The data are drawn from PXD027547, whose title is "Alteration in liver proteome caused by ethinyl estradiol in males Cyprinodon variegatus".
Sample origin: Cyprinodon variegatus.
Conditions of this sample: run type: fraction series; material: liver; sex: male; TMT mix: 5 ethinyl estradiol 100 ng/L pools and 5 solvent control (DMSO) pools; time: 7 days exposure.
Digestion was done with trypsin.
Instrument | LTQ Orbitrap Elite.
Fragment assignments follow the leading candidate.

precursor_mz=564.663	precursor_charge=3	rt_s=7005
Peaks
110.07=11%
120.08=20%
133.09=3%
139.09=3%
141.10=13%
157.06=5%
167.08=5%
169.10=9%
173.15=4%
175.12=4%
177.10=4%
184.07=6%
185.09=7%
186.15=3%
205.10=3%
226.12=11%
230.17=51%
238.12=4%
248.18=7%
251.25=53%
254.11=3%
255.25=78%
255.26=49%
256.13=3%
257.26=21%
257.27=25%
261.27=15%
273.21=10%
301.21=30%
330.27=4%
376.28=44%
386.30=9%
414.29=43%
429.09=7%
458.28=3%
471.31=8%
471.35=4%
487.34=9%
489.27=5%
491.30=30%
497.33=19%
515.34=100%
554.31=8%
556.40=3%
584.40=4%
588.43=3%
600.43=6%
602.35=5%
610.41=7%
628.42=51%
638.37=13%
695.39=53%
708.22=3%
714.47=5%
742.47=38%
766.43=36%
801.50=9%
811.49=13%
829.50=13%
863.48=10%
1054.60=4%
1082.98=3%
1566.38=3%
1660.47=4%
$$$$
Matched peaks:
ion	m/z
y1	376.28
y2	491.30
y3	638.37
y4	695.39
y5	766.43
y6	863.48
b1	301.21
b2	414.29
b3	515.34
b4	628.42
b5	742.47
b6	829.50
b9	1054.60
b3-18	497.33
b4-18	610.41
b6-18	811.49
a1	273.21
a2	386.30
a3	487.34
a4	600.43
a5	714.47
a6	801.50
int. PA-28	141.10
int. SP-18	167.08
int. PA	169.10
int. GF-28	177.10
int. SP	185.09
int. GF	205.10
int. PAG	226.12
int. SPA-18	238.12
int. SPA	256.13
immonium F	120.08
intact tag	230.17
Putative peptide: [TMT6plex]-AITINSPAGFDK[TMT6plex] (prob. 0.99)
Modifications: a TMT 6/10/11-plex tag on the N-terminus and a TMT 6/10/11-plex tag on K12 | Matched intensity: 65% | Bond coverage: 11 of 11 | Protein: UDP-glucuronosyltransferase (A0A3Q2CUY6) | Protein positions: 71-82 | Precursor neutral mass: 1690.967 Da